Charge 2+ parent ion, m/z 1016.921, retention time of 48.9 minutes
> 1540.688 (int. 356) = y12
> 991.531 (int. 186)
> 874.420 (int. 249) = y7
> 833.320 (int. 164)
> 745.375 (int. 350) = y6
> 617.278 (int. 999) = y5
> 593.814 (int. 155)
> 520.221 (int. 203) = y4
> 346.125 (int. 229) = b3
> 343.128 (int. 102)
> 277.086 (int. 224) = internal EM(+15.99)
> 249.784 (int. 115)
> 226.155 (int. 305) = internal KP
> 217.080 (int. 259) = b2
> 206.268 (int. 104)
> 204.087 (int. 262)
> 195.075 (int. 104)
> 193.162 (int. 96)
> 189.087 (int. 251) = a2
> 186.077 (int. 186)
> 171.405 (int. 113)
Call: SEEM(+15.99)FEQDFEKPKEED [90%]
Chemical formula: C86H125N19O36S; Monoisotopic mass: 2031.8255 Da; Intensity explained: 68%; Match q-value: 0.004; Protein: Enamelin (ENAM, Q9NRM1); Protein positions: 216-231; Species: Homo sapiens; Neutral mass: 2031.827 Da

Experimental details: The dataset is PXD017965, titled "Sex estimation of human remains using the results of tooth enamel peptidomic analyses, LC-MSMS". This sample is of Homo sapiens origin. The study tests whether LC-MS/MS peptidomics of tooth enamel can estimate the sex of human remains by detecting X- and Y-chromosome amelogenin peptides. Teeth from 23 individuals of different archaeological age, preservation state and tooth generation (deciduous and permanent) were acid-etched and analysed. Two teeth were etched three times in succession; the others were etched once. Sample details: material: tooth enamel (archaeological remains). No protease step here; the peptides were measured undigested. Run on Q Exactive.